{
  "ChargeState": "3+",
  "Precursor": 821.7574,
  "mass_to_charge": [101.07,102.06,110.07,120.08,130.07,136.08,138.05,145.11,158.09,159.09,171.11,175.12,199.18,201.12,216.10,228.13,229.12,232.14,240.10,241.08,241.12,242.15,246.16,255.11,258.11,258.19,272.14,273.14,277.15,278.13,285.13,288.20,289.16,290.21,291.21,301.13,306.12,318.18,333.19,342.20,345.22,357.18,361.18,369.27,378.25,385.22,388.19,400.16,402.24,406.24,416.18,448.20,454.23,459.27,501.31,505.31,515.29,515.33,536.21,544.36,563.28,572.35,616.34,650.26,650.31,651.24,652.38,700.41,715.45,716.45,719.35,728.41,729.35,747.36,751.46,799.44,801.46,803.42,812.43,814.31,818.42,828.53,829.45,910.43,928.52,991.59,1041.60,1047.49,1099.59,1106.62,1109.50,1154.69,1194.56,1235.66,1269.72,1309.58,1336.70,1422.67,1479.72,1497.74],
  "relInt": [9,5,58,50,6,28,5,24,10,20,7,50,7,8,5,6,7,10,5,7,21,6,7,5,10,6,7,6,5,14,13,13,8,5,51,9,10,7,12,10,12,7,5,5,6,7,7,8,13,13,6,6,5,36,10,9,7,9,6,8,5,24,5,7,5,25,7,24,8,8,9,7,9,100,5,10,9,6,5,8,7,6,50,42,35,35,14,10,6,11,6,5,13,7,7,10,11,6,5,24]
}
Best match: [+144.1021]-SLNLQEVLIDFHYPSTETGR 99%
Mods: an iTRAQ 4-plex tag on the N-terminus
Molecular formula: C107[13C]3H171N28[15N]O35
Error: -2.4 ppm
Matched intensity: 59%
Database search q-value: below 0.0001
Protein: Glutamine rich 2 (Qrich2, A0A140LIY9)
Position in protein: 43-62
Residues the ladder does not order: T16-E17, T18-G19
Peak identities: 175.12 -> y1, 333.19 -> y3, 563.28 -> y5, 650.31 -> y6, 747.36 -> y7, 910.43 -> y8, 1047.49 -> y9, 1194.56 -> y10, 1309.58 -> y11, 1422.67 -> y12, 232.14 -> b1, 345.22 -> b2, 459.27 -> b3, 572.35 -> b4, 700.41 -> b5, 829.45 -> b6, 928.52 -> b7, 1041.60 -> b8, 1154.69 -> b9, 1269.72 -> b10, 158.09 -> y1-17, 273.14 -> y5-18(2+), 729.35 -> y7-18, 812.43 -> b6-17, 544.36 -> a4, 801.46 -> a6, 201.12 -> internal EV-28, 228.13 -> internal LN, 229.12 -> internal EV, 240.10 -> internal QE-18, 242.15 -> internal LQ, 258.11 -> internal QE, 285.13 -> internal FH, 301.13 -> internal HY, 342.20 -> internal EVL, 357.18 -> internal QEV, 400.16 -> internal DFH, 448.20 -> internal FHY, 101.07 -> Q immonium, 102.06 -> E immonium, 110.07 -> H immonium, 120.08 -> F immonium, 136.08 -> Y immonium, 145.11 -> whole tag

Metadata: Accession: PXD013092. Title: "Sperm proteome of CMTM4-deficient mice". Material from Mus musculus was analysed. Conditions of this sample: material: sperm; itraq mix: Cmtm4 knockout and wild type. Proteolytic enzyme: trypsin. Instrument for these spectra: Q Exactive.